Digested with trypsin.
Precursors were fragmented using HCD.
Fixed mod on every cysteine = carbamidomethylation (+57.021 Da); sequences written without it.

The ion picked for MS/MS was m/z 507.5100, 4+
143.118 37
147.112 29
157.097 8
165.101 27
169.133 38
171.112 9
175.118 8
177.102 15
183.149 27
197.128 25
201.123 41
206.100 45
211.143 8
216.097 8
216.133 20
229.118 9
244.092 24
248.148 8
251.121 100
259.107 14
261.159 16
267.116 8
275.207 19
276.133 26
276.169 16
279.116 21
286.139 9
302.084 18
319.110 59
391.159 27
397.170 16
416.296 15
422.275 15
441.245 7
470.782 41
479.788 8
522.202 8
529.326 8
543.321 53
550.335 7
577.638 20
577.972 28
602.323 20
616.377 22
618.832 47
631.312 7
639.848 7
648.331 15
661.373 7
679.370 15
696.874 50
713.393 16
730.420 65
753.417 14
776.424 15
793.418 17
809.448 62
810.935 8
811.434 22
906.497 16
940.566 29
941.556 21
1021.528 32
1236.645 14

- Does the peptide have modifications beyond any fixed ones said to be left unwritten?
  Negative.

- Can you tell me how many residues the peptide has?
  17 residues long.

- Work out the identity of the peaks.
  147.11 y1; 251.12 a2; 275.21 y2; 279.12 b2; 286.14 internal DIG; 391.16 internal FQD; 422.28 y3; 522.20 b4; 550.34 y4; 618.83 y10++; 679.37 y5; 696.87 y12++; 753.42 y13++; 793.42 y6; 810.94 y14++; 906.50 y7; 1021.53 y8; 1236.65 y10

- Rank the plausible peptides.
  MFQDIGVSKDLNEQFKK
Confidence: 0.99

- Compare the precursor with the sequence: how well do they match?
  m/z (calc) = 507.5121; error = -4.2 ppm.